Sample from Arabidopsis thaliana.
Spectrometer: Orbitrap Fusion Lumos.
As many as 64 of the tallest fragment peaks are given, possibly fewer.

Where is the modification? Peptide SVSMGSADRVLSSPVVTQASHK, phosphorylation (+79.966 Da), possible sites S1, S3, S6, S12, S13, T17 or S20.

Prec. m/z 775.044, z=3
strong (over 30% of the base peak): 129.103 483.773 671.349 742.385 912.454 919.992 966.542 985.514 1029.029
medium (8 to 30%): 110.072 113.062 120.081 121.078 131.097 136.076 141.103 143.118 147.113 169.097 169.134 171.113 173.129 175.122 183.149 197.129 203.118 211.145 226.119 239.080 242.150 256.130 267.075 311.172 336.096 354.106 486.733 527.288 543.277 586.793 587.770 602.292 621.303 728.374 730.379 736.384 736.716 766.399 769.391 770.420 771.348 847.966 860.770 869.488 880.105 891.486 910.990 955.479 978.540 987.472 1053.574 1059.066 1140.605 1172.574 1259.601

Evidence: b2 at 267.075 and y20++ at 1029.029. Fits S1. Does not fit S3. The evidence from y18++ at 919.992, y19++ at 985.514 and y20++ at 1029.029 fits S1 and not S6. y18++ at 919.992, y19++ at 985.514 and y20++ at 1029.029 will fit S1 but will not fit S12. The site is S1: S(ph)VSMGSADRVLSSPVVTQASHK.

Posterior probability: 99%
Explained peaks: 110.072 -> immonium H; 129.103 -> y1-H2O; 147.113 -> y1; 169.097 -> b2-H3PO4; 169.134 -> int. PV-CO; 197.129 -> int. PV; 239.080 -> a2; 256.130 -> b3-H3PO4; 267.075 -> b2; 336.096 -> b3-H2O; 354.106 -> b3; 483.773 -> y9++; 486.733 -> b10-H3PO4++; 527.288 -> y10++; 543.277 -> b11-H3PO4++; 586.793 -> b12-H3PO4++; 671.349 -> y6; 728.374 -> b15-H3PO4++; 742.385 -> p-H3PO4+++; 770.420 -> y7; 847.966 -> y16++; 869.488 -> y8; 891.486 -> y17++; 910.990 -> y18-H2O++; 919.992 -> y18++; 966.542 -> y9; 985.514 -> y19++; 1029.029 -> y20++; 1053.574 -> y10; 1140.605 -> y11; 1172.574 -> b12-H3PO4; 1259.601 -> b13-H3PO4